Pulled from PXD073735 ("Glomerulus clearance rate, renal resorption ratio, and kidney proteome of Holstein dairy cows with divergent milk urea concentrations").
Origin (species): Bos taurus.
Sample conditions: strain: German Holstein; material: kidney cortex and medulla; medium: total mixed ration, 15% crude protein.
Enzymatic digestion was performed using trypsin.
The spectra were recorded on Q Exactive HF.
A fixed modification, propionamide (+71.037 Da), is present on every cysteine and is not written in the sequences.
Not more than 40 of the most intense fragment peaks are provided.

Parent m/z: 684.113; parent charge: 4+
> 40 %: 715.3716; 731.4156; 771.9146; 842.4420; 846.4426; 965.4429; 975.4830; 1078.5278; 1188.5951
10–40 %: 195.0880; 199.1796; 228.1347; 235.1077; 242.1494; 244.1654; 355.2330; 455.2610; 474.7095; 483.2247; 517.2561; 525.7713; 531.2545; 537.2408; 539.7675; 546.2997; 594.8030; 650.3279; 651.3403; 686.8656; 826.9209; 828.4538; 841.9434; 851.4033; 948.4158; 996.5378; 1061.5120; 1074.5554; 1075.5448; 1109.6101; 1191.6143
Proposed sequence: GHLDNISNNLLIGAINVEN(deam)GKANSVR
Estimated confidence: high
Modified residues: deamidation on N19
Backbone bonds with an ion: 16 of 25
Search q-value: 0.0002
Protein match: Aconitate hydratase, mitochondrial (ACO2, P20004)
Protein's organism: Bos taurus
Residues the ladder does not order: G1-H2, L3-N5, S7-N8, G20-K21, A22-R26
Peaks accounted for:
mz,ion
195.0880,b2
228.1347,internal NI
242.1494,internal IGA
355.2330,internal LIGA
455.2610,internal NNLL
474.7095,b9-NH3^2
483.2247,b9^2
531.2545,b10-NH3^2
537.2408,b5
539.7675,b10^2
546.2997,y5
594.8030,y11^2
650.3279,b6
651.3403,y12^2
686.8656,y13^2
715.3716,y14^2
731.4156,y7
771.9146,y15^2
828.4538,y16^2
846.4426,y8
851.4033,b8
948.4158,b9-NH3
965.4429,b9
975.4830,y9
1061.5120,b10-NH3
1074.5554,y10
1078.5278,b10
1188.5951,y11
1191.6143,b11